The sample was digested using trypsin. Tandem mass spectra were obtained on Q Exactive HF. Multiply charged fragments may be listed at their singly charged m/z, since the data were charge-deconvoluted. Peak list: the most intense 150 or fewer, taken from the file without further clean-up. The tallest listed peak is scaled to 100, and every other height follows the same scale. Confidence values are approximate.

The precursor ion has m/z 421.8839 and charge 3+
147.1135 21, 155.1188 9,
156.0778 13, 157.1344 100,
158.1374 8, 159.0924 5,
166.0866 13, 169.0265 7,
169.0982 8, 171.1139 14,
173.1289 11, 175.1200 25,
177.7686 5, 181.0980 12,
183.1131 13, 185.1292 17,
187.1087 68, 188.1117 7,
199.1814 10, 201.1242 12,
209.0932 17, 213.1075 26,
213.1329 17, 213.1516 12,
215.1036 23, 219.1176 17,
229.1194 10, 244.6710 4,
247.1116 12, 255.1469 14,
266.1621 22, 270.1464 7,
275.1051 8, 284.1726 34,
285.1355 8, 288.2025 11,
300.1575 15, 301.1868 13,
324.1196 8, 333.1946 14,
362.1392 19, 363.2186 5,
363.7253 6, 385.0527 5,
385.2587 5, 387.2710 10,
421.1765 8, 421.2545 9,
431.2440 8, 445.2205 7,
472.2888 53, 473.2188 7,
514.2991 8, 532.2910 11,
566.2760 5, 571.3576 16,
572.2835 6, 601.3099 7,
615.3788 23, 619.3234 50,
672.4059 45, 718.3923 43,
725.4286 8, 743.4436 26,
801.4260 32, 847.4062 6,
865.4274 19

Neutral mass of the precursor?
Result 1262.630 Da; calc: (m/z − 1.00728) × 3.

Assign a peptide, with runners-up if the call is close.
ALDVM(ox)VSTFHK
ID confidence: 99%

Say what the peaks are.
147.1135,y1
284.1726,y2
431.2440,y3
532.2910,y4
619.3234,y5
718.3923,y6
865.4274,y7
185.1292,b2
300.1575,b3
266.1621,y2-H2O
601.3099,y5-H2O
801.4260,y7-CH4SO
157.1344,a2
362.1392,int. DVM(ox)
473.2188,int. STFH
158.1374,a2 13C